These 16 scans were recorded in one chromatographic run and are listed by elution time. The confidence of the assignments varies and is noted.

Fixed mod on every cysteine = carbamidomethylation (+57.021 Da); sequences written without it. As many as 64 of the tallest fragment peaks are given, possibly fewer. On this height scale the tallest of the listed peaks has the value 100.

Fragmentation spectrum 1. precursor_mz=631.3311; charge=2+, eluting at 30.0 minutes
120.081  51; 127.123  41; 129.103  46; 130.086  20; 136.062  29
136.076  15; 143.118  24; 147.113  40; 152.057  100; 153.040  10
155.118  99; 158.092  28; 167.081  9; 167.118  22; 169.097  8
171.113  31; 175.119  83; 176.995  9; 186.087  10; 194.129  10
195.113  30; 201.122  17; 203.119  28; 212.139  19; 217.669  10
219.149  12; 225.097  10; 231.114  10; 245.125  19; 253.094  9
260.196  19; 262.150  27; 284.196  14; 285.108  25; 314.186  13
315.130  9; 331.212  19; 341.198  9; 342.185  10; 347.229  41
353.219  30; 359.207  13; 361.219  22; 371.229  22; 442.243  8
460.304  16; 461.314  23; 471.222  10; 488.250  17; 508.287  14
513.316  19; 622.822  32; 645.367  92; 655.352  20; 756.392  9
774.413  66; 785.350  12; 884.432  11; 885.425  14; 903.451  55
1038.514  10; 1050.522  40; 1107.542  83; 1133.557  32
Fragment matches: Imm-F at 120.081 | a1 at 127.123 | b1 at 155.118 | y1-NH3 at 158.092 | y1 at 175.119 | GQ internal at 186.087 | b2-H2O at 194.129 | b2-NH3 at 195.113 | b2 at 212.139 | y2-NH3 at 245.125 | y2 at 262.150 | EGQ internal at 315.130 | a3 at 331.212 | b3-H2O at 341.198 | b3-NH3 at 342.185 | b3 at 359.207 | y3 at 361.219 | b4-NH3 at 471.222 | b4 at 488.250 | parent-NH3++ at 622.822 | y6 at 645.367 | y7-H2O at 756.392 | y7 at 774.413 | b7-NH3 at 785.350 | y8 at 903.451 | y9 at 1050.522 | y10 at 1107.542
Best hit: (+26.02)-KGFEEGQVVSR
Match probability: 0.90
Modified residues: an acetaldehyde adduct on the N-terminus | Cleavages seen: 8 of 10 | Measured neutral mass: 1260.648 Da

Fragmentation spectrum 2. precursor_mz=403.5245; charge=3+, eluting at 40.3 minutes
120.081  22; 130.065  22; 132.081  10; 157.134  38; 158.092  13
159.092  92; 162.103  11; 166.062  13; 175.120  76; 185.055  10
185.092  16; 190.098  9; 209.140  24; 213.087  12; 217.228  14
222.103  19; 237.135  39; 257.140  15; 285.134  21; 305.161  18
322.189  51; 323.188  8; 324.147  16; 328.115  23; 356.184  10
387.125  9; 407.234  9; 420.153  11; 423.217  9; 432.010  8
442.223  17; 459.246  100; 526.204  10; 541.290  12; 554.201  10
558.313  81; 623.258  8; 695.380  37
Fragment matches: Imm-F at 120.081 | y1-NH3 at 158.092 | Imm-W at 159.092 | y1 at 175.120 | a2 at 185.092 | HV-CO internal at 209.140 | b2 at 213.087 | HV internal at 237.135 | HF-CO internal at 257.140 | HF internal at 285.134 | y2-NH3 at 305.161 | y2 at 322.189 | WH internal at 324.147 | b3 at 328.115 | WHV internal at 423.217 | y3-NH3 at 442.223 | y3 at 459.246 | y4-NH3 at 541.290 | DDWH internal at 554.201 | y4 at 558.313 | y5 at 695.380
Best hit: PDDWHVHFR
Match probability: 0.99
Modified residues: none | Cleavages seen: 7 of 8 | Measured neutral mass: 1207.552 Da

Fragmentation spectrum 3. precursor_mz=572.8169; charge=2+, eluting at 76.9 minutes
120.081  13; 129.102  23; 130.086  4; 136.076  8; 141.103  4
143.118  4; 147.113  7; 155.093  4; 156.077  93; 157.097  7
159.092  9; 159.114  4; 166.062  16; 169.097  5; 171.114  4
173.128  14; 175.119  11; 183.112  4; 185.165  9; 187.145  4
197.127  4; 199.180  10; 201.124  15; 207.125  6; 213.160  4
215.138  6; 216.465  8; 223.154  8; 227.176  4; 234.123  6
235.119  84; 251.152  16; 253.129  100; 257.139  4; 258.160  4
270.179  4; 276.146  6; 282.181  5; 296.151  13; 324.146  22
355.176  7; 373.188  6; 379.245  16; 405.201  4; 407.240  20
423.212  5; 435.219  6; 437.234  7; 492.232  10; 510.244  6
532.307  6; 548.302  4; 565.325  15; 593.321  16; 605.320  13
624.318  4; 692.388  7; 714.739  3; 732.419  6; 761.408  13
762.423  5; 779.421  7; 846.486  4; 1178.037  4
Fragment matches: a2 at 129.102 | y1 at 156.077 | b2 at 157.097 | Imm-W at 159.092 | y2-H2O at 235.119 | y2 at 253.129 | b3 at 270.179 | WVS-H2O internal at 355.176 | WVS internal at 373.188 | a4 at 379.245 | b4 at 407.240 | HWV internal at 423.212 | HWVS internal at 510.244 | a5 at 565.325 | b5 at 593.321 | b6 at 692.388 | b7-H2O at 761.408 | b7 at 779.421
Best hit: GVIHWVSIPH
Match probability: 0.99
Modified residues: none | Cleavages seen: 8 of 9 | Measured neutral mass: 1143.619 Da

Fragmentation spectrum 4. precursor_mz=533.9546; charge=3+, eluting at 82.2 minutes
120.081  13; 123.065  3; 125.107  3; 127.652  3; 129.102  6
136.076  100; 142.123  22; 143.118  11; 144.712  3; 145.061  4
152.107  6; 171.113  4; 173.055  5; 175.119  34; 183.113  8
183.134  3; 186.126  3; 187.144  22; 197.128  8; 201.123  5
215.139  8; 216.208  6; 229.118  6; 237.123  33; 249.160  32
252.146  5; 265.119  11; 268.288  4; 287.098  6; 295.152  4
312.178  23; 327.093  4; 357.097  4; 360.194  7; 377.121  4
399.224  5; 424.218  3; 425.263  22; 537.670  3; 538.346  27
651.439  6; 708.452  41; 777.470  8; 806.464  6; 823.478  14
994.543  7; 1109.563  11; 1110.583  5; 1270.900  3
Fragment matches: Imm-Y at 136.076 | GI-CO internal at 143.118 | DG-CO internal at 145.061 | GI internal at 171.113 | DG internal at 173.055 | y1 at 175.119 | a2 at 187.144 | b2-H2O at 197.128 | ID-CO internal at 201.123 | b2 at 215.139 | ID internal at 229.118 | TY-CO internal at 237.123 | TY internal at 265.119 | DGN internal at 287.098 | y2-NH3 at 295.152 | y2 at 312.178 | b3-H2O at 360.194 | N(+0.98)GIL internal at 399.224 | y3 at 425.263 | y4 at 538.346 | y6 at 708.452 | y7 at 823.478 | y9 at 994.543 | y10 at 1109.563
Best hit: ITYIDGNN(+0.98)GILLHR
Match probability: 0.99
Modified residues: deamidation on N8 | Cleavages seen: 9 of 13 | Measured neutral mass: 1598.842 Da

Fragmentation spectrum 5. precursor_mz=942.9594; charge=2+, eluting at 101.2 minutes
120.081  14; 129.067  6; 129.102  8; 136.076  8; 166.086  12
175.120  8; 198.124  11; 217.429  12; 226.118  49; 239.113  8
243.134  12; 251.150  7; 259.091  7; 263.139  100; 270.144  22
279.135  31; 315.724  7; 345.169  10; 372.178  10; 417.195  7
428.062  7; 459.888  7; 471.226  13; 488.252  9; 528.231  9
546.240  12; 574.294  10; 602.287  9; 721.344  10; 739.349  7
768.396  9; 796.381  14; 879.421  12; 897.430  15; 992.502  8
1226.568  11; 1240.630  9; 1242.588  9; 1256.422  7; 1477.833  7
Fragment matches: Imm-F at 120.081 | Imm-Y at 136.076 | y1 at 166.086 | PQ-CO internal at 198.124 | PQ internal at 226.118 | HT internal at 239.113 | LE internal at 243.134 | LH internal at 251.150 | EE internal at 259.091 | y2 at 263.139 | b3-H2O at 270.144 | LEE internal at 372.178 | b4 at 417.195 | y4-NH3 at 471.226 | y4 at 488.252 | b5-H2O at 528.231 | b5 at 546.240 | b7 at 796.381 | b8-H2O at 879.421 | b8 at 897.430 | b9-H2O at 992.502 | b11-H2O at 1242.588
Best hit: SSLEELHTIYSHPQPF
Match probability: 0.90
Modified residues: none | Cleavages seen: 7 of 15 | Measured neutral mass: 1883.904 Da

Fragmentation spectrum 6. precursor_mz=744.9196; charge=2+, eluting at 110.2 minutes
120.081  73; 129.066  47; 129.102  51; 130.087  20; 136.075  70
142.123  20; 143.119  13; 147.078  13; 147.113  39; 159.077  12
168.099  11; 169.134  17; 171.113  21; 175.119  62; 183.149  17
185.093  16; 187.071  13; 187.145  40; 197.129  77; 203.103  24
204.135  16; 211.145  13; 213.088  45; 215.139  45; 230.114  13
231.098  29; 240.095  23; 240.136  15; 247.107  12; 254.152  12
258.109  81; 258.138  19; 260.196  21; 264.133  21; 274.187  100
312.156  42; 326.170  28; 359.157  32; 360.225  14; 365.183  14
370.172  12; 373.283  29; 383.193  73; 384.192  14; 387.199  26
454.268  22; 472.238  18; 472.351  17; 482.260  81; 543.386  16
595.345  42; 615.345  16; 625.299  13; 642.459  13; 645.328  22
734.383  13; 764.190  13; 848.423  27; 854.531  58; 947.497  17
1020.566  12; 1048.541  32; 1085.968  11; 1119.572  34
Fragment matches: y1-H2O at 129.102 | y1-NH3 at 130.087 | Imm-Y at 136.075 | y1 at 147.113 | a2 at 187.145 | b2-H2O at 197.129 | b2 at 215.139 | y2 at 260.196 | PDV internal at 312.156 | b3-H2O at 326.170 | TEQ internal at 359.157 | y3 at 373.283 | PDVA internal at 383.193 | b4 at 472.238 | y4 at 472.351 | PDVAV internal at 482.260 | y5 at 543.386 | PDVAVI internal at 595.345 | y6 at 642.459 | y8 at 854.531
Best hit: ITEQYPDVAVIIK
Match probability: 0.99
Modified residues: none | Cleavages seen: 9 of 12 | Measured neutral mass: 1487.825 Da

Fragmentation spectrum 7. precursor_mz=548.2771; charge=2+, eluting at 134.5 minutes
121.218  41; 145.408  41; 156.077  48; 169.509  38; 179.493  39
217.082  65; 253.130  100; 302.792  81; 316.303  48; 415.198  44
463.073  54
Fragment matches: y1 at 156.077 | b2 at 217.082 | y2 at 253.130 | LDW internal at 415.198
Best hit: SELDWLVPH
Match probability: 0.55
Measured neutral mass: 1094.540 Da

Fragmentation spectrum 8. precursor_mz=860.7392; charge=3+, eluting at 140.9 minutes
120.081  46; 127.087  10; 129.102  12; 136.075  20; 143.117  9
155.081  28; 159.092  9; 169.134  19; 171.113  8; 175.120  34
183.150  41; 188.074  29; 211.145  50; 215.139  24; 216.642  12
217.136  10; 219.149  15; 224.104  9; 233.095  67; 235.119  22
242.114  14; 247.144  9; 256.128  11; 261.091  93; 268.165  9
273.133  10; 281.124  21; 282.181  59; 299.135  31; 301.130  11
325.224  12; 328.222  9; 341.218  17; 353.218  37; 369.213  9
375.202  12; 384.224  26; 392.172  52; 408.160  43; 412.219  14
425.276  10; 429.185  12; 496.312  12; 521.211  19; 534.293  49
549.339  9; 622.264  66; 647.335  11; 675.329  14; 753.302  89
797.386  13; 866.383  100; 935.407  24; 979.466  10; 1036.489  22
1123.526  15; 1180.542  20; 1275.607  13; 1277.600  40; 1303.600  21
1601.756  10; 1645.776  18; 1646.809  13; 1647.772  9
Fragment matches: Imm-F at 120.081 | PG-CO internal at 127.087 | Imm-Y at 136.075 | GL-CO internal at 143.117 | PG internal at 155.081 | GL internal at 171.113 | y1 at 175.120 | LP-CO internal at 183.150 | y3-NH3++ at 188.074 | LP internal at 211.145 | FV-CO internal at 219.149 | PGS-H2O internal at 224.104 | a2 at 233.095 | HP internal at 235.119 | PGS internal at 242.114 | FV internal at 247.144 | PTG internal at 256.128 | b2 at 261.091 | GLP internal at 268.165 | YH-CO internal at 273.133 | PGSG internal at 299.135 | YH internal at 301.130 | PTGL internal at 369.213 | FVQ internal at 375.202 | y3 at 392.172 | b3 at 408.160 | PGSGI internal at 412.219 | QYH internal at 429.185 | y4 at 521.211 | y5 at 622.264 | y6 at 753.302 | y7 at 866.383 | b7 at 935.407 | y8 at 979.466 | y9 at 1036.489 | y10 at 1123.526 | y11 at 1180.542 | y12 at 1277.600 | b11 at 1303.600 | b15 at 1601.756 | y16 at 1645.776
Best hit: MEFVQYHPTGLPGSGILMTEGCR
Match probability: 0.99
Modified residues: only the fixed ones | Cleavages seen: 14 of 22 | Measured neutral mass: 2579.196 Da

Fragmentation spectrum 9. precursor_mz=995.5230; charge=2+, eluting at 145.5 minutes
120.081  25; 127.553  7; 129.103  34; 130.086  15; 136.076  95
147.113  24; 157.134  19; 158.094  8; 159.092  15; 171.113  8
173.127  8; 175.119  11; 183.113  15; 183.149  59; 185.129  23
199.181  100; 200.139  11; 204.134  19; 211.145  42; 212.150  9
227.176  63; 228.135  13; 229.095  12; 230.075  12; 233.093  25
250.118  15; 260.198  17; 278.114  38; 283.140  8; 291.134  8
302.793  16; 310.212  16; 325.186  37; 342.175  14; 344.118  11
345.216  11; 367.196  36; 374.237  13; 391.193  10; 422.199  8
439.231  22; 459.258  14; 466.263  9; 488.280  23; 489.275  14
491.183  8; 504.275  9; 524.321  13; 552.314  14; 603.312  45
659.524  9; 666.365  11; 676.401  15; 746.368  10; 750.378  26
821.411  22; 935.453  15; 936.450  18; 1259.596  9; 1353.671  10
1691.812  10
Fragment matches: Imm-F at 120.081 | y1-H2O at 129.103 | y1-NH3 at 130.086 | Imm-Y at 136.076 | y1 at 147.113 | a2 at 199.181 | b2 at 227.176 | y2 at 260.198 | NPI internal at 325.186 | INN internal at 342.175 | N(+0.98)NN internal at 344.118 | y3 at 374.237 | NPIN internal at 439.231 | y4 at 488.280 | b4 at 504.275 | PINNL internal at 552.314 | y5 at 603.312 | y6 at 750.378 | y7 at 821.411 | y8 at 935.453 | y8 isotope at 936.450 | y11-NH3 at 1259.596
Best hit: LIYNPINNLNAFN(+0.98)NNIK
Match probability: 0.75
Also possible: LIYNPINNLNAFNN(+0.98)NIK, probability 0.20
Measured neutral mass: 1989.031 Da

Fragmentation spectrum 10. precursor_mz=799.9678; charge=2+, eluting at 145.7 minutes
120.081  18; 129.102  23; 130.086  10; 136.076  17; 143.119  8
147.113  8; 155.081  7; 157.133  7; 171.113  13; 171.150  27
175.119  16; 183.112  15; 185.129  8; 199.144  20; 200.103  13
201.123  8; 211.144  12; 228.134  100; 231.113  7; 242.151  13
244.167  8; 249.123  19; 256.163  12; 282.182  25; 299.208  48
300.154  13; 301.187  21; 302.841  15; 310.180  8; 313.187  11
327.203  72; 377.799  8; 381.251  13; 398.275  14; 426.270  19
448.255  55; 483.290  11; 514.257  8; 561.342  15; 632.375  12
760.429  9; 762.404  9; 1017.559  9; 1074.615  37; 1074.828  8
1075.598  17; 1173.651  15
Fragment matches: Imm-F at 120.081 | y1-H2O at 129.102 | y1-NH3 at 130.086 | GI-CO internal at 143.119 | y1 at 147.113 | GP internal at 155.081 | AI-CO internal at 157.133 | GI internal at 171.113 | VV-CO internal at 171.150 | AI internal at 185.129 | VV internal at 199.144 | QA internal at 200.103 | b3 at 228.134 | IQ internal at 242.151 | y2 at 244.167 | GVV internal at 256.163 | a4 at 299.208 | y3 at 301.187 | IQA internal at 313.187 | b4 at 327.203 | a5 at 398.275 | b5 at 426.270 | y4 at 448.255 | y5 at 561.342 | y6 at 632.375 | y7 at 760.429 | y10 at 1017.559 | y12 at 1173.651
Best hit: AGVVVVGSGIQAIFGPK
Match probability: 0.99
Modified residues: none | Cleavages seen: 11 of 16 | Measured neutral mass: 1597.921 Da

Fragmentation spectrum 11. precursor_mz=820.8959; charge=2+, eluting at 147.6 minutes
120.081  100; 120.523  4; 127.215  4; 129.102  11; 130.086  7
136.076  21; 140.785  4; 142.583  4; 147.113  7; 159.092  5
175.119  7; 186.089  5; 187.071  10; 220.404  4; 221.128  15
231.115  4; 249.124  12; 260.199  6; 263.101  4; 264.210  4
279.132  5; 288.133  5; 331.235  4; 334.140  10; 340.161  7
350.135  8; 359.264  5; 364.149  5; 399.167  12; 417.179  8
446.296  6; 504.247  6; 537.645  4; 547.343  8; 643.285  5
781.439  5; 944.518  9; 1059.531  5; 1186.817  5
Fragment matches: Imm-F at 120.081 | y1-H2O at 129.102 | y1-NH3 at 130.086 | Imm-Y at 136.076 | y1 at 147.113 | b2 at 187.071 | FT-CO internal at 221.128 | FT-H2O internal at 231.115 | FT internal at 249.124 | y2 at 260.199 | FD internal at 263.101 | b3 at 334.140 | DYA internal at 350.135 | y3 at 359.264 | TFD internal at 364.149 | b4-H2O at 417.179 | y4 at 446.296 | y5 at 547.343 | y7 at 781.439 | y8 at 944.518 | y9 at 1059.531
Best hit: EGFTFDYAYTSVLK
Match probability: 0.99
Modified residues: none | Cleavages seen: 10 of 13 | Measured neutral mass: 1639.777 Da

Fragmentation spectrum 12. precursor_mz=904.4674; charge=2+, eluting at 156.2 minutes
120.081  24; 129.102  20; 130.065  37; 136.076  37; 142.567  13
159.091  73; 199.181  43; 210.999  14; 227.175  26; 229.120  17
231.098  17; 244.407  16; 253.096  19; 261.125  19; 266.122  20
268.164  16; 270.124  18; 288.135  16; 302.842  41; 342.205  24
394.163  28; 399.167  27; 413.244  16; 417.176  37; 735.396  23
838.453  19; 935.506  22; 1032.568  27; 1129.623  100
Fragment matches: Imm-F at 120.081 | y1-H2O at 129.102 | Imm-Y at 136.076 | Imm-W at 159.091 | LL-CO internal at 199.181 | LL internal at 227.175 | TE internal at 231.098 | PGL internal at 268.164 | b2-H2O at 270.124 | b2 at 288.135 | TEY internal at 394.163 | b3-H2O at 399.167 | b3 at 417.176 | y9 at 1032.568 | y10 at 1129.623
Best hit: WTEYVPPGLLEQFTK
Match probability: 0.90
Modified residues: none | Cleavages seen: 4 of 14 | Measured neutral mass: 1806.920 Da

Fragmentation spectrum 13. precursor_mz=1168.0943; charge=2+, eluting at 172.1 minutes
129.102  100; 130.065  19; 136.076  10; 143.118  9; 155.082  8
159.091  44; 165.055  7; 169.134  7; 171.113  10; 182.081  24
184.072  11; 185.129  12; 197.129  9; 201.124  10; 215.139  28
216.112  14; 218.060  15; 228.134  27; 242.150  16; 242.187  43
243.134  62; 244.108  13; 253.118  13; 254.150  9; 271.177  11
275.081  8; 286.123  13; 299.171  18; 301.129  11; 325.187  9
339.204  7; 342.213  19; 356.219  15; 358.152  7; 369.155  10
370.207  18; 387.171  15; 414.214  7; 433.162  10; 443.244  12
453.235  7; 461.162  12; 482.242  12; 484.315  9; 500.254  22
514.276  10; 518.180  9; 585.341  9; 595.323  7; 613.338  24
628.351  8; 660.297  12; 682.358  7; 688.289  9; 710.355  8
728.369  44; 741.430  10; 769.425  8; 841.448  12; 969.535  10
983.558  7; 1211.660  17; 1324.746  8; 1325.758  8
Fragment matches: Imm-Y at 136.076 | Imm-W at 159.091 | y1 at 182.081 | a2 at 215.139 | GGL internal at 228.134 | GLA internal at 242.150 | b2 at 243.134 | y2 at 253.118 | GCG internal at 275.081 | PGM internal at 286.123 | GGLA internal at 299.171 | GWG internal at 301.129 | b3 at 356.219 | GWGG internal at 358.152 | PGMT internal at 387.171 | KPGM internal at 414.214 | GCGW internal at 461.162 | b4 at 484.315 | PGMTL internal at 500.254 | PGMTLL internal at 613.338 | a7 at 741.430 | b7 at 769.425 | b9 at 983.558 | b11 at 1211.660 | b12 at 1324.746 | b12 isotope at 1325.758
Best hit: LELKPGMTLLDIGCGWGGLAAY
Match probability: 0.90
Modified residues: only the fixed ones | Cleavages seen: 9 of 21 | Measured neutral mass: 2334.174 Da

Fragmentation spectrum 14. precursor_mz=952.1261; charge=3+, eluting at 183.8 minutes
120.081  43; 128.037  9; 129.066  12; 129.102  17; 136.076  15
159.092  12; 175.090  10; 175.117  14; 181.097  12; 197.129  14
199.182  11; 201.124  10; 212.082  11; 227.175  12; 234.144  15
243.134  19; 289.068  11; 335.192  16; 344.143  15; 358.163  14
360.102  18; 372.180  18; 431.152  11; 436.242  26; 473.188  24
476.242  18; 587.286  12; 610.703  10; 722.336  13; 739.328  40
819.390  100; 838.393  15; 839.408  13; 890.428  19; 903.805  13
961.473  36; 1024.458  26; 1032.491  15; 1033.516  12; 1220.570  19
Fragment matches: Imm-F at 120.081 | y1-H2O at 129.102 | y3-H2O++ at 159.092 | a2 at 201.124 | y2 at 234.144 | y3 at 335.192 | b3 at 344.143 | DEL internal at 358.163 | DDE internal at 360.102 | y4 at 436.242 | b4 at 473.188 | y7 at 739.328 | y8 at 838.393 | y10 at 1024.458
Best hit: IDDELFEELEEQLLIADVGMDTTSK as its M+1 isotope
Match probability: 0.90
Modified residues: none | Cleavages seen: 8 of 24 | Measured neutral mass: 2853.356 Da (M+1 peak)

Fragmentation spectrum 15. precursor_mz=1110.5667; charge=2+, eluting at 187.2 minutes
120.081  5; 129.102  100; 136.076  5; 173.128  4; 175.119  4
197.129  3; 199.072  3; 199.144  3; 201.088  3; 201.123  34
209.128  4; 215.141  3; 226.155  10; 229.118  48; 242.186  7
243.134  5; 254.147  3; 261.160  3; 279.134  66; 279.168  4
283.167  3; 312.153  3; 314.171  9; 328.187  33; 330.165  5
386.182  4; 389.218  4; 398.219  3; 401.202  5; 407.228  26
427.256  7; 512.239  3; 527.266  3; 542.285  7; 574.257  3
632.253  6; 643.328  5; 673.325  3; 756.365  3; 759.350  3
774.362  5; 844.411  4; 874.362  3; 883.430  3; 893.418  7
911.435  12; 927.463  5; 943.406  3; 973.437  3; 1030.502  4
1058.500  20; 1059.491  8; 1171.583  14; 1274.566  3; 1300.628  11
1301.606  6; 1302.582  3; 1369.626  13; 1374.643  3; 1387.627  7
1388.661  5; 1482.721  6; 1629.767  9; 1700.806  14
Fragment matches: Imm-F at 120.081 | Imm-Y at 136.076 | VV internal at 199.144 | EA internal at 201.088 | a2 at 201.123 | IE-CO internal at 215.141 | KP internal at 226.155 | b2 at 229.118 | IK internal at 242.186 | IE internal at 243.134 | FI internal at 261.160 | y2 at 279.134 | IES-H2O internal at 312.153 | VVD internal at 314.171 | b3 at 328.187 | IES internal at 330.165 | THF internal at 386.182 | y3-H2O at 389.218 | HFI internal at 398.219 | SLEA internal at 401.202 | y3 at 407.228 | b4 at 427.256 | b5 at 542.285 | b6 at 673.325 | b7-H2O at 756.365 | b7 at 774.362 | a8 at 883.430 | b8-H2O at 893.418 | b8 at 911.435 | a9 at 1030.502 | b9 at 1058.500 | b10 at 1171.583 | b11 at 1300.628 | b13-H2O at 1482.721 | b14 at 1629.767 | b15 at 1700.806
Best hit: DLVVDMTHFIESLEAIKPY
Match probability: 0.99
Modified residues: none | Cleavages seen: 14 of 18 | Measured neutral mass: 2219.119 Da

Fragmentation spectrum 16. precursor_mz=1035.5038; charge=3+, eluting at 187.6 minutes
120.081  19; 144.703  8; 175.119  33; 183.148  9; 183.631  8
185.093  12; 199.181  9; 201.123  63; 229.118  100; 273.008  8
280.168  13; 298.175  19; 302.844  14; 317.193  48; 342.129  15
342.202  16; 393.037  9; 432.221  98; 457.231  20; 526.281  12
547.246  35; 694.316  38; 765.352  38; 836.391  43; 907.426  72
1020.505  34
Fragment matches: Imm-F at 120.081 | y1 at 175.119 | PS internal at 185.093 | a2 at 201.123 | b2 at 229.118 | PSL-H2O internal at 280.168 | PSL internal at 298.175 | y3 at 317.193 | b3 at 342.202 | y4 at 432.221 | b4 at 457.231 | y5 at 547.246 | y6 at 694.316 | y7 at 765.352 | y8 at 836.391 | y9 at 907.426 | y10 at 1020.505
Best hit: VEIDPSLLEDDKEMLEDLIAAAFN(+0.98)DAAR
Match probability: 0.90
Modified residues: deamidation on N24 | Cleavages seen: 12 of 27 | Measured neutral mass: 3103.490 Da

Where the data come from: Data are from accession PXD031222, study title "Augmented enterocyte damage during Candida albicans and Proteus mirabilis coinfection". Species listed for the study: Candida albicans and Proteus mirabilis HI4320. Sample conditions: strain: HI4320; medium: KBM cell culture medium; treatment: none (unconditioned medium); time: 5 h. Digestion enzyme: trypsin. Instrument = Q Exactive HF.